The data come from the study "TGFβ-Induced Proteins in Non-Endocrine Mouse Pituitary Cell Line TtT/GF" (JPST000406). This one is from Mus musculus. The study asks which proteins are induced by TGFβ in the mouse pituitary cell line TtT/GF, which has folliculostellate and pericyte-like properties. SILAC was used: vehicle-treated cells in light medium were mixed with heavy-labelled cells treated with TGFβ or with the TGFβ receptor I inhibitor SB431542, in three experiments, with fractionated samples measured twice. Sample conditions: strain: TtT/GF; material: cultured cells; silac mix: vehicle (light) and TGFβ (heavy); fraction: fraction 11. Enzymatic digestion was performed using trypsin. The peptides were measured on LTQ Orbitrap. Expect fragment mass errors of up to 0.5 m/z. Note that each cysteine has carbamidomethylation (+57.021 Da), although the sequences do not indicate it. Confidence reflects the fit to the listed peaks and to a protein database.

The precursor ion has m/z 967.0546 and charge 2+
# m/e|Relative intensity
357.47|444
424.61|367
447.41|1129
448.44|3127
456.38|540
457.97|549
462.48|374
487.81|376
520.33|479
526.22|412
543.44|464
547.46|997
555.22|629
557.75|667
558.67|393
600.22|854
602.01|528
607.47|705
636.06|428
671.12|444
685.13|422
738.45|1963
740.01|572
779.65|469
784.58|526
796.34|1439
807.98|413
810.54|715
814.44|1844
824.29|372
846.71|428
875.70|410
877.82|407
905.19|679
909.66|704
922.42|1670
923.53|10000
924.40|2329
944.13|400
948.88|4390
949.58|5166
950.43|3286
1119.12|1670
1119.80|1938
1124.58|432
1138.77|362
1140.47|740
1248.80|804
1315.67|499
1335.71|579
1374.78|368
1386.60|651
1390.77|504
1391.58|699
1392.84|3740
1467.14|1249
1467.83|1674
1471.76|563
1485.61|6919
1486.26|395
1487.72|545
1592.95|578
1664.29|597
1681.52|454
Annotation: y(4) at 448.44; y(5) at 547.46; y(8) at 909.66; y(10) at 1119.80; y(11) at 1248.80; y(12) at 1335.71; y(13) at 1392.84; y(15) at 1592.95; b(8) at 814.44; b(12) at 1315.67; y(13)-H2O at 1374.78; b(8)-H2O at 796.34; b(14)-H2O at 1467.83
Top candidate: VLQSLGSEPIQYAVPVVK[+6.0201]
How sure: 99%
Elemental formula: C83[13C]6H147N21O26
Monoisotopic mass: 1932.1027 Da
Error: -4.2 ppm
Share of listed intensity explained: 23%
Bonds covered: 9 of 17
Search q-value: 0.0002